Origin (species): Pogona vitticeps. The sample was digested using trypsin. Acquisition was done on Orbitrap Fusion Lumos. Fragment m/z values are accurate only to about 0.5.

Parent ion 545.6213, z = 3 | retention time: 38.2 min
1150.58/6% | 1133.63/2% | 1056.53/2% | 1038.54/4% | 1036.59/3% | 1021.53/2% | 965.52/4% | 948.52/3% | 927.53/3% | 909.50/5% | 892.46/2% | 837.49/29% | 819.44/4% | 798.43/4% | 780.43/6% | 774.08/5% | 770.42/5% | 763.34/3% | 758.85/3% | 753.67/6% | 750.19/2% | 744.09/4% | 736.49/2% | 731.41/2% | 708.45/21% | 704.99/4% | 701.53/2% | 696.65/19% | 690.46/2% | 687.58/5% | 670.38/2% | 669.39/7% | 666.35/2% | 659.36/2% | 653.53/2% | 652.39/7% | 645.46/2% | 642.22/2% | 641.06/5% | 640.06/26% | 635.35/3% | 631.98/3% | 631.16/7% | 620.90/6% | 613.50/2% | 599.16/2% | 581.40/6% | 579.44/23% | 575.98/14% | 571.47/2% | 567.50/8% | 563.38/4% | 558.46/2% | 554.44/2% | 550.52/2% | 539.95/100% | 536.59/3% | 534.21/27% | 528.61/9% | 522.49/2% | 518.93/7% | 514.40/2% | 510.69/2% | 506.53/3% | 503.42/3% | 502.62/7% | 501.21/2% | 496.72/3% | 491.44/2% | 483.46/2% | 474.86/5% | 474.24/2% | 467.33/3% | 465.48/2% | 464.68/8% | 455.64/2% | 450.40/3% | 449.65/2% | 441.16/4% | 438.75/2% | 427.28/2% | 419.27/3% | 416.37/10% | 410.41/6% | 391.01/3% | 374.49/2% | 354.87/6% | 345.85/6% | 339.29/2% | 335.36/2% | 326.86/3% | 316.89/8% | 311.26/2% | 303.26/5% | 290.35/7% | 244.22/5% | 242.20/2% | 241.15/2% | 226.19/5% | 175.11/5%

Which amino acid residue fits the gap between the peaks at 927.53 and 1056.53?
The separation is 129.00, consistent with glutamate (E) at residue mass 129.04.

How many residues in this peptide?
13 residues long.

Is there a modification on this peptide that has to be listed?
No.

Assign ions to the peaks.
y1+ +R = 175.11, y2+ +K = 303.26, y3+ +I = 416.37, y4+ +Y = 579.44, y5+ +E = 708.45, y6+ +E = 837.49, y6++ = 419.27, y7+ +Q = 965.52, y7++ = 483.46, y8+ +A = 1036.59, y8++ = 518.93, y9+ +N = 1150.58, y9++ = 575.98, y10++ +K = 640.06, y11++ +L = 696.65, b2+ +EN = 244.22, b7+ = 798.43, b8+ +E = 927.53, b9+ +E = 1056.53, b9++ = 528.61, y5-H2O+ = 690.46, b4-H2O+ = 467.33, b6-H2O+ = 652.39, b7-H2O+ = 780.43, b8-H2O+ = 909.50, b9-H2O+ = 1038.54, precursor-H2O+++ = 539.95, b6-H2O+ 13C = 653.53

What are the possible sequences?
ENLKNAQEEYIKR
How sure: confident, 99%

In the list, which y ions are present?
y1, y2, y3, y4, y5, y6, y7, y8, y9, y10 and y11.